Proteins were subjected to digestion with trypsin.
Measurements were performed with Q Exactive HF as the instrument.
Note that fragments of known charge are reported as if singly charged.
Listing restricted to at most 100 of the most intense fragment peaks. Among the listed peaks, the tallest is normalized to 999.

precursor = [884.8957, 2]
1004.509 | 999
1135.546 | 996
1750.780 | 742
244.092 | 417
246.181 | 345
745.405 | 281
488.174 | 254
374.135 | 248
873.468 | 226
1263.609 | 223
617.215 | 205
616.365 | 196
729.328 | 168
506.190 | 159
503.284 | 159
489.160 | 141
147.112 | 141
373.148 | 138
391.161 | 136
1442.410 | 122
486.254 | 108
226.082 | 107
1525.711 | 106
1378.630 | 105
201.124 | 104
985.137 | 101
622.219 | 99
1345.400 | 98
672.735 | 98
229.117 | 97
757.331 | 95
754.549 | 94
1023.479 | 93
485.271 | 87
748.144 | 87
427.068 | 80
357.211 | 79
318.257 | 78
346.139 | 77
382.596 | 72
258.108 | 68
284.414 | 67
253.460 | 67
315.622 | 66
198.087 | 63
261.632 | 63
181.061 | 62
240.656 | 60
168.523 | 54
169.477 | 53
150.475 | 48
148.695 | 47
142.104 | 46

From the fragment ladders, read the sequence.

Converting the precursor at m/z 884.8957 (2+) to neutral mass gives 1767.777 Da.

The y ladder begins at 19.018 (water plus a proton) and is read from the C-terminus:
y1 147.112: +128.094 = K
y2 246.181: +99.069 = V
y4 503.284: +257.103 = maybe A + W, or E + Q; order not shown
y5 616.365: +113.081 = L/I
y6 745.405: +129.040 = E
y7 873.468: +128.063 = Q
y8 1004.509: +131.041 = M
y9 1135.546: +131.037 = M
y10 1263.609: +128.063 = Q
y11 1378.630: +115.021 = D
y12 1525.711: +147.081 = F
Last y -> MH+ (whole peptide): 243.07 = maybe D + Q, or E + N; order not shown

The b-ion series, read from the N-terminus, with a start of 1.007 (one proton):
b2 244.092: +243.085 = maybe D + Q, or E + N, or G + W; order not shown
b3 391.161: +147.069 = F
b4 506.190: +115.029 = D

Partial sequence: {243.085}FDQMMQEL{257.103}VK. L = Leu or Ile.

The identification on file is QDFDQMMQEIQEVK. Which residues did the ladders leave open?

QD weighs 243.086, for the gap of 243.085.
QE weighs 257.101, for the gap of 257.103.
Total: 1767.781 Da calculated, 1767.777 Da from the precursor.

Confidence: almost certain
Ions assigned:
147.112  y1
246.181  y2
503.284  y4
616.365  y5
745.405  y6
873.468  y7
1004.509  y8
1135.546  y9
1263.609  y10
1378.630  y11
1525.711  y12
244.092  b2
391.161  b3
506.190  b4
357.211  y3-H2O
485.271  y4-H2O
486.254  y4-NH3
226.082  b2-H2O
373.148  b3-H2O
374.135  b3-NH3
488.174  b4-H2O
489.160  b4-NH3
617.215  b5-NH3
201.124  internal EV-CO
229.117  internal EV
258.108  internal QE